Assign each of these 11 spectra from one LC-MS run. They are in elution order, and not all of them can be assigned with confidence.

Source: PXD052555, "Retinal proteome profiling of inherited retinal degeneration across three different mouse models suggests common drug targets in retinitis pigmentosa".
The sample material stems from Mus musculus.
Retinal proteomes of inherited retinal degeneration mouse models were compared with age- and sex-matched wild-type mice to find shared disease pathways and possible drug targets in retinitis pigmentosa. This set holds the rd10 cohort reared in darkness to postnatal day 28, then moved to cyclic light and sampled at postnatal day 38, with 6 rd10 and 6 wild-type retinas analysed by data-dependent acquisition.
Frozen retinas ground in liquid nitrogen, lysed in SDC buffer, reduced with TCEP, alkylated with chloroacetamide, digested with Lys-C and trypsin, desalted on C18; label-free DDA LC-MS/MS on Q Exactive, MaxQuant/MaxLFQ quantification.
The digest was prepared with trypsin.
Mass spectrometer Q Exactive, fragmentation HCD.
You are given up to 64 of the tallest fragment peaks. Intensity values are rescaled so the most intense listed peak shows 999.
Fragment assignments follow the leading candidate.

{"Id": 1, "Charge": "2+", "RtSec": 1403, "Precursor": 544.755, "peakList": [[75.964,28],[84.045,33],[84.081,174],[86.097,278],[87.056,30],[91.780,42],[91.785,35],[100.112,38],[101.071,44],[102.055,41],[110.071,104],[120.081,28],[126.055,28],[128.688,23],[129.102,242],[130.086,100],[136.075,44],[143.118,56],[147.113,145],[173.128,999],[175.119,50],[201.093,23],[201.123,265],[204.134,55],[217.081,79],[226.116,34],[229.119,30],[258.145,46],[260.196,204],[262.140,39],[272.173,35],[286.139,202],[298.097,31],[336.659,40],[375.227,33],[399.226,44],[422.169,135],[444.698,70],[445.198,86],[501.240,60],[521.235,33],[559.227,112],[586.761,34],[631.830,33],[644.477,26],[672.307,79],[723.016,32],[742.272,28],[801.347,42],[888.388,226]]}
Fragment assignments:
84.045 → imm E-H2O
84.081 → imm K-NH3
86.097 → imm L/I
102.055 → imm E
110.071 → imm H
129.102 → y1-H2O
130.086 → y1-NH3
147.113 → y1
173.128 → a2
201.123 → b2
217.081 → internal-SE
262.140 → y2
298.097 → internal-HC(cam)
336.659 → y5²⁺
422.169 → y3
444.698 → y7²⁺
501.240 → y8²⁺
559.227 → y4
672.307 → y5
801.347 → y6
888.388 → y7
Suggested sequence: SLSELHC(cam)DK
Match confidence: very strong, 99%
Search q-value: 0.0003

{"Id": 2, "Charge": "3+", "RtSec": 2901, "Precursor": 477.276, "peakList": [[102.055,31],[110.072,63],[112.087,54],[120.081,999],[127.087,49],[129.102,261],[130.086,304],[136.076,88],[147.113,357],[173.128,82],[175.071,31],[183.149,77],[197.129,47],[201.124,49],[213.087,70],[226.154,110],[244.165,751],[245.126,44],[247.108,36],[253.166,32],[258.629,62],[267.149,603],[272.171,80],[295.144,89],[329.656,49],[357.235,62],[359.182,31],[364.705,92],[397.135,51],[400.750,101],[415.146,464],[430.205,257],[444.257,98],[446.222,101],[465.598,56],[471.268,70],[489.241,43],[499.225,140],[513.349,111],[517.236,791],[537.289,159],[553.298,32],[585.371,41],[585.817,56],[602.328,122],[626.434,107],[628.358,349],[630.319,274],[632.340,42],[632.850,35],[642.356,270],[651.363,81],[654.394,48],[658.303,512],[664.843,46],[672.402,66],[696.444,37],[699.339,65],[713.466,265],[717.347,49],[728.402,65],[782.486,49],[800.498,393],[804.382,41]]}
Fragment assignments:
112.087 → imm R-NH3
129.102 → y1-H2O
130.086 → y1-NH3
147.113 → y1
357.235 → y6²⁺
359.182 → b6²⁺
400.750 → y7²⁺
430.205 → b3
444.257 → internal-SSLR
471.268 → prec-H2O³⁺
489.241 → a4
499.225 → b4-H2O
513.349 → y4
517.236 → b4
537.289 → b9²⁺
585.817 → b10²⁺
602.328 → a5
626.434 → y5
630.319 → b5
642.356 → b11²⁺
696.444 → y6-NH3
699.339 → b6-H2O
713.466 → y6
717.347 → b6
782.486 → y7-H2O
800.498 → y7
804.382 → b7
Suggested sequence: (cam)-RTDSLSSLRPIK
Match confidence: weak, 55%
Other contenders: RTD(cam)SLSSLRPIK - very weak, 10%
The doubt is over which residue is modified.

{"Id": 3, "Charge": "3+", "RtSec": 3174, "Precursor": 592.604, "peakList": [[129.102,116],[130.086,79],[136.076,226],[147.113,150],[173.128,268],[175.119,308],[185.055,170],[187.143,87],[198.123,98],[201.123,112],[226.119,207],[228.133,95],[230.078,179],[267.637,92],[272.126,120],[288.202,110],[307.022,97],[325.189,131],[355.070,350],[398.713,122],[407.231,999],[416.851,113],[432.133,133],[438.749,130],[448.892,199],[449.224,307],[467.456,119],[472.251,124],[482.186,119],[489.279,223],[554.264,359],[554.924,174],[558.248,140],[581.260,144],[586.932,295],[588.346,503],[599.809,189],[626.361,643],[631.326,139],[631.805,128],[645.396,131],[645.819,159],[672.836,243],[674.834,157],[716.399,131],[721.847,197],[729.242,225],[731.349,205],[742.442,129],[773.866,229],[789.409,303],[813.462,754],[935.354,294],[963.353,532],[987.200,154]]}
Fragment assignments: no assignments
Suggested sequence: not identified

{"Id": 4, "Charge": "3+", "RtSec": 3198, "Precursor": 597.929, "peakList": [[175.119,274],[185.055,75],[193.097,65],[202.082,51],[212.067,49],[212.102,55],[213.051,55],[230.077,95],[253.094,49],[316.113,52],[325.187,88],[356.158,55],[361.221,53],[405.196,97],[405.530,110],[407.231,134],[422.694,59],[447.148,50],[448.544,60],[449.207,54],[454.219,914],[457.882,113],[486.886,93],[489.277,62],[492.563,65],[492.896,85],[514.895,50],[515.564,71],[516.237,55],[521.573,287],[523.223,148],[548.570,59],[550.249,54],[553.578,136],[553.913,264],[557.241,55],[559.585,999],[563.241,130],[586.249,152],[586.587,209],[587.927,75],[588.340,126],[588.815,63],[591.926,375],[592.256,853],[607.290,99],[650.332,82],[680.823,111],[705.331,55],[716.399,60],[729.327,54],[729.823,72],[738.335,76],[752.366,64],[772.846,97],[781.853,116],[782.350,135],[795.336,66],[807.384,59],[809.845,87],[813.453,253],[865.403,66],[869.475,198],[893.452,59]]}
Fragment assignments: no assignments
Suggested sequence: unknown

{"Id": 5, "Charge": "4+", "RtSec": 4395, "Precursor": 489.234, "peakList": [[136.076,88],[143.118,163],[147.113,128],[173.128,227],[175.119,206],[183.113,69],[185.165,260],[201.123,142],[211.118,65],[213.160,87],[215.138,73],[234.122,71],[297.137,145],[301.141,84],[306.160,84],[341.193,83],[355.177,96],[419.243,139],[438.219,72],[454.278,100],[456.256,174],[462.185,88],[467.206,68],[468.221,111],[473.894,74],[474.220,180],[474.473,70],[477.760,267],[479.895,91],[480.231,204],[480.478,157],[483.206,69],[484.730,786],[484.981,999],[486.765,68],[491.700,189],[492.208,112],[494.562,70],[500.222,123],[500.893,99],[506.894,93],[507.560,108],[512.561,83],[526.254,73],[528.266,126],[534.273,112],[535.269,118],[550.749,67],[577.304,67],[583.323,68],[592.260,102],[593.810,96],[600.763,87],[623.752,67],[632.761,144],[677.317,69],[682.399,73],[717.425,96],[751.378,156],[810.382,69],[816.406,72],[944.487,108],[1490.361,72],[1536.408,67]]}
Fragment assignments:
175.119 → y1
211.118 → b2-NH3
306.160 → y2
419.243 → y3
456.256 → b4
467.206 → y11³⁺
474.220 → b12³⁺
484.730 → prec-H2O⁴⁺
484.981 → prec-NH3⁴⁺
491.700 → y8-NH3²⁺
500.222 → y8²⁺
512.561 → b13³⁺
534.273 → y4
535.269 → b9²⁺
Suggested sequence: ARVEVERDNLAEDIMR and a calcium ion in place of two protons (+37.947 Da), position not fixed by the fragments
Match confidence: strong, 90%
Source protein: Vimentin (Vim, P20152)

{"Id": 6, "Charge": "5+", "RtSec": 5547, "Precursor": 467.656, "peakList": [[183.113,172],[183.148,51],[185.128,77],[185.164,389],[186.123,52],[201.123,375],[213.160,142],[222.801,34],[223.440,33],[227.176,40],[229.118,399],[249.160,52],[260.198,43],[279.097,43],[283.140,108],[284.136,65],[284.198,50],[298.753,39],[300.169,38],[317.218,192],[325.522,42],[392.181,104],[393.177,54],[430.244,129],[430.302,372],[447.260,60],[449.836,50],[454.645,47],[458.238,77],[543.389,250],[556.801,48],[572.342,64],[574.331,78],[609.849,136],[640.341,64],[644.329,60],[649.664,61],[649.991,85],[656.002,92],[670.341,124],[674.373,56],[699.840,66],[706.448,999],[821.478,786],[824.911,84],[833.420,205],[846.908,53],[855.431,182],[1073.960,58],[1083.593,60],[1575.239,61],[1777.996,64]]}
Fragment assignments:
185.164 → a2
213.160 → b2
260.198 → y2
572.342 → y5
670.341 → y17³⁺
699.840 → y11²⁺
855.431 → y14²⁺
Suggested sequence: LVINGKPITIFQERDPTNIK, carrying a calcium ion in place of two protons (+37.947 Da) at an undetermined site
Match confidence: weak, 40%

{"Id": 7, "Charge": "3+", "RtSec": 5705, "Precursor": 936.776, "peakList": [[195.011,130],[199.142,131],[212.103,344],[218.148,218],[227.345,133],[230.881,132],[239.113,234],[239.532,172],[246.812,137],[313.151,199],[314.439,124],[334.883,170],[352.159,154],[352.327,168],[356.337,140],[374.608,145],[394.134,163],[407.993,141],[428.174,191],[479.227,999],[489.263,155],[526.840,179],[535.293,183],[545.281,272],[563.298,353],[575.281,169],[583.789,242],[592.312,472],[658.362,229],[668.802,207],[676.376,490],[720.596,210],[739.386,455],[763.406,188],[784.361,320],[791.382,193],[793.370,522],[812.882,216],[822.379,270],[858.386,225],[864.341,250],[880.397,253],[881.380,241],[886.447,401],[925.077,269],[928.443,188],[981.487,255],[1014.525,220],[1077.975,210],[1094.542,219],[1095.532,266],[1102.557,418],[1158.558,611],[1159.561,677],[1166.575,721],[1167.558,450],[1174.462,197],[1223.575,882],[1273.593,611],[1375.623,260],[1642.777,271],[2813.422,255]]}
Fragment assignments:
212.103 → internal-PN
218.148 → y2
239.113 → b2
313.151 → internal-PNT
428.174 → internal-PNTN(deam)
479.227 → y4
545.281 → b6-H2O
563.298 → b6
575.281 → y5-NH3
583.789 → b12²⁺
592.312 → y5
658.362 → b7-H2O
676.376 → b7
739.386 → y6
763.406 → b8
784.361 → y14-H2O²⁺
793.370 → y14²⁺
812.882 → y15-H2O²⁺
886.447 → y7
981.487 → b10
1014.525 → y8
1095.532 → b11
1158.558 → y10
1159.561 → y10 M+1
1166.575 → b12
1223.575 → b13
1273.593 → y11
1642.777 → y15
Suggested sequence: HTGPGILSM(ox)ANAGPNTN(deam)GSQFFIC(cam)TAK
Match confidence: very strong, 98%
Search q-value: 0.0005; Source protein: Peptidyl-prolyl cis-trans isomerase A (Ppia, P17742)

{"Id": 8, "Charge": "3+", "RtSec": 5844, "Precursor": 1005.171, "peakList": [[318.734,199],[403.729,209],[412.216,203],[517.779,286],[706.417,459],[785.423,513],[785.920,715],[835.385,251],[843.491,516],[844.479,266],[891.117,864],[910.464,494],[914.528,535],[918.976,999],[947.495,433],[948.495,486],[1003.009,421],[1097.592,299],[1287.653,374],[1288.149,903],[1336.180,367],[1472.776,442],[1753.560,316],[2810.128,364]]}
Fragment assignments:
706.417 → y6
785.423 → y15²⁺
785.920 → y15²⁺ M+1
843.491 → y7
910.464 → y18-NH3²⁺
914.528 → y8
918.976 → y18²⁺
947.495 → y19²⁺
1003.009 → y20-NH3²⁺
1287.653 → y26²⁺
1288.149 → y26²⁺ M+1
1336.180 → y27²⁺
1472.776 → y14
Suggested sequence: GLDGPP(ox)GPDGLQGPP(ox)GPP(ox)GTTSVAHGFLITR
Match confidence: very weak, 35%

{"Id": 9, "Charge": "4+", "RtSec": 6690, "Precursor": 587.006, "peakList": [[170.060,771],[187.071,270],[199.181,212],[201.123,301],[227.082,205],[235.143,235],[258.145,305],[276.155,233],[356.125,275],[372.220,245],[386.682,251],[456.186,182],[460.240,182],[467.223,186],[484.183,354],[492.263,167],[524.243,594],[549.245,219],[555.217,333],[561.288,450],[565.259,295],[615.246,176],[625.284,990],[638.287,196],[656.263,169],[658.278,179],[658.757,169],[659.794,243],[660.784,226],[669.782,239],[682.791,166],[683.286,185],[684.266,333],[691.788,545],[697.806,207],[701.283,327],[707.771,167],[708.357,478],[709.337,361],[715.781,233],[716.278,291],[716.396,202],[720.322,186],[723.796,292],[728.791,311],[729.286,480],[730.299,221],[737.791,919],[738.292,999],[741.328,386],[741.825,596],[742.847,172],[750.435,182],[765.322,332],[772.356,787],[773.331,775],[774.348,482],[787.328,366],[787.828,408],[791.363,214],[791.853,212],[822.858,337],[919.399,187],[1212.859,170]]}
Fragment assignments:
258.145 → y2-H2O
276.155 → y2
386.682 → y6²⁺
460.240 → y4-CH4SO
524.243 → y4
561.288 → y5-CH4SO
625.284 → y5
659.794 → y12-CH4SO²⁺
682.791 → y12-H2O²⁺
683.286 → b7-H2O
691.788 → y12²⁺
701.283 → b7
708.357 → y6-CH4SO
709.337 → y13-CH4SO²⁺
741.328 → y13²⁺
741.825 → y13²⁺ M+1
772.356 → y6
822.858 → y14²⁺
Suggested sequence: WGEAGAEYVVESTGVFTTM(ox)EK, carrying a potassium ion in place of a proton (+37.956 Da) at an undetermined site
Match confidence: weak, 40%

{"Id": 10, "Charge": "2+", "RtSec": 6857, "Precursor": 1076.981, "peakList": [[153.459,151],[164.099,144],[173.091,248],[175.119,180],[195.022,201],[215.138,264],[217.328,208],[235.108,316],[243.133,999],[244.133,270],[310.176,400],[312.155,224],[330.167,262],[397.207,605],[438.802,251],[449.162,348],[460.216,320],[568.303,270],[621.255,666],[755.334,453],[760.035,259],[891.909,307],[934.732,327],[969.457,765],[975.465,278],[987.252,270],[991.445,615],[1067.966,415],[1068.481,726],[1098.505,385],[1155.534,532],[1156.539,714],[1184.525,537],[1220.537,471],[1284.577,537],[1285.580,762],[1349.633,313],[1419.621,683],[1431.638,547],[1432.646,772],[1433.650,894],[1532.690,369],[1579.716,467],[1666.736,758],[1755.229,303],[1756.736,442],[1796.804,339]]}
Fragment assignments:
173.091 → b2
310.176 → y2
312.155 → internal-LDT-H2O
330.167 → internal-LDT
397.207 → y3
621.255 → b6
755.334 → y6
969.457 → y8
1067.966 → prec-H2O²⁺
1068.481 → prec-NH3²⁺
1184.525 → b11
1285.580 → b12
1419.621 → y12
1532.690 → y13
1756.736 → b16
Suggested sequence: TAFDDAIAELDTLNEDSYK + a sodium ion in place of a proton (+21.982 Da) (site open)
Match confidence: weak, 40%

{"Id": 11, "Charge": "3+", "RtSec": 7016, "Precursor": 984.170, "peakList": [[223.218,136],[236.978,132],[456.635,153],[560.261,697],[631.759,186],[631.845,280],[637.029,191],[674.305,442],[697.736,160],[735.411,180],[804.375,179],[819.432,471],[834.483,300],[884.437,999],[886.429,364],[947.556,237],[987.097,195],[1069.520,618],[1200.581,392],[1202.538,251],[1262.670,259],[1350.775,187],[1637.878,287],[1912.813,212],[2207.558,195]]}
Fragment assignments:
560.261 → y4
631.845 → b12²⁺
674.305 → y5
735.411 → b7
819.432 → b15²⁺
834.483 → b8
884.437 → y7
947.556 → b9
1069.520 → y9
1200.581 → y10
1262.670 → b12
1637.878 → b15
Suggested sequence: PIDRGPVVLAEDFLDIMGQPINPQC(cam)R
Match confidence: strong, 90%
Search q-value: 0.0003; Source protein: V-type proton ATPase subunit B, brain isoform (Atp6v1b2, P62814)